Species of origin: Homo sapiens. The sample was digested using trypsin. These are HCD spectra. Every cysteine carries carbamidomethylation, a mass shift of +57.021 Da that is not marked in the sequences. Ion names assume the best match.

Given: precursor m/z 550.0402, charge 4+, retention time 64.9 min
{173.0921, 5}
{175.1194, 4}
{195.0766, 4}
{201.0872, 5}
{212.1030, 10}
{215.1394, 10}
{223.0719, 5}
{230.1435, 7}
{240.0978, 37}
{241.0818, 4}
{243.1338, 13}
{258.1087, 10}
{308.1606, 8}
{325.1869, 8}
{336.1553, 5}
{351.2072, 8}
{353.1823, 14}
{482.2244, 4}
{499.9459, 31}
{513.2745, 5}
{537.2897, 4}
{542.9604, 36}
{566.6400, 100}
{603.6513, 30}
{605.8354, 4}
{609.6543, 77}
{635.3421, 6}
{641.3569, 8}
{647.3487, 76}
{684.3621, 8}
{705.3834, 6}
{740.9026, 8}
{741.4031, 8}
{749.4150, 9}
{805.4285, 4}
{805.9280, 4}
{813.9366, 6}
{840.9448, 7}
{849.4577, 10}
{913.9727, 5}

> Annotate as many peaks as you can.
| m/z | ion |
|---|---|
| 175.1194 | y(1) |
| 230.1435 | y(3)++ |
| 351.2072 | y(5)++ |
| 749.4150 | y(12)++ |
| 499.9459 | y(12)+++ |
| 813.9366 | y(13)++ |
| 542.9604 | y(13)+++ |
| 849.4577 | y(14)++ |
| 566.6400 | y(14)+++ |
| 913.9727 | y(15)++ |
| 609.6543 | y(15)+++ |
| 647.3487 | y(16)+++ |
| 258.1087 | b(2) |
| 605.8354 | y(9)-NH3++ |
| 641.3569 | y(10)-NH3++ |
| 705.3834 | y(11)-NH3++ |
| 740.9026 | y(12)-NH3++ |
| 840.9448 | y(14)-NH3++ |
| 240.0978 | b(2)-H2O |
| 241.0818 | b(2)-NH3 |
| 353.1823 | b(3)-H2O |
| 482.2244 | b(4)-H2O |
| 173.0921 | internal EA-CO |
| 201.0872 | internal EA |
| 215.1394 | internal LE-CO |
| 243.1338 | internal LE |
| 741.4031 | y(12)-NH3++ isotope |

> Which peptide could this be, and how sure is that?
EQLEAEAQALRQELERQR - confident

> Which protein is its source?
Pre-B-cell leukemia transcription factor-interacting protein 1 (PBXIP1, Q96AQ6), residues 385 to 402.